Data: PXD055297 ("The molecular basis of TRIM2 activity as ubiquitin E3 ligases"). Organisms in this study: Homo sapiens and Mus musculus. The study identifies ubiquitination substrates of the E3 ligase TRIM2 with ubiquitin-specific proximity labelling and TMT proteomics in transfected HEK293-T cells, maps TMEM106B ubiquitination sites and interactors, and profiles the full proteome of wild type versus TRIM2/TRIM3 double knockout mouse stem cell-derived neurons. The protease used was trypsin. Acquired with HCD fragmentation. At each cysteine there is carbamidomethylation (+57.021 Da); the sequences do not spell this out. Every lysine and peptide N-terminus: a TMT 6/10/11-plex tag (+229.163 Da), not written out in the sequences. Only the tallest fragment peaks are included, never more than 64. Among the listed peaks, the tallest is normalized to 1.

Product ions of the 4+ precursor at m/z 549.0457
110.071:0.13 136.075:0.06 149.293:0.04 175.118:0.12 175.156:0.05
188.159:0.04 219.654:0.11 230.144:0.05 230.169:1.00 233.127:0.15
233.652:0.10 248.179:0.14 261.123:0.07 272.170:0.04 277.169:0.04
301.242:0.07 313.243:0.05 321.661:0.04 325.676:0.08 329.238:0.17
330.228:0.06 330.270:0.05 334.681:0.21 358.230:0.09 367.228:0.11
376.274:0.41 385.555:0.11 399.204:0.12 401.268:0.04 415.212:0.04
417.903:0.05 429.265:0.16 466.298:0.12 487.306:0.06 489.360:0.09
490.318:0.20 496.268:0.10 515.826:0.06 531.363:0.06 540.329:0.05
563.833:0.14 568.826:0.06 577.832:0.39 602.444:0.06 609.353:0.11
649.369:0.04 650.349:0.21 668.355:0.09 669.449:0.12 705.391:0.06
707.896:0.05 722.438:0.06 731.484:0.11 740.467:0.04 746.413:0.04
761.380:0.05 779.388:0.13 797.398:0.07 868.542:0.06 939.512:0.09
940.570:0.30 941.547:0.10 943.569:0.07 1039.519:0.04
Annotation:
230.169: tag ion
376.274: y1
577.832: b6^2
334.681: b4^2
650.349: y3
490.318: y2
329.238: b1
233.127: int PY-CO
779.388: y4
110.071: H immonium
399.204: b5^2
466.298: b2
385.555: b6^3
233.652: b2^2
668.355: b4
325.676: y3^2
301.242: a1
261.123: int PY
797.398: b5
568.826: b6-H2O^2
487.306: int EK
136.075: Y immonium
707.896: b8^2
761.380: y4-H2O
417.903: b7^3
277.169: b3^2
1039.519: y6
Candidates, best first:
1) VHSDEKPYECNK: very high
Theoretical neutral mass: 2192.1504 Da | Precursor error: +1.5 ppm | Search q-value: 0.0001 | Protein's organism: Mus musculus | Measured neutral mass: 2192.154 Da | Stretches of unproven order: none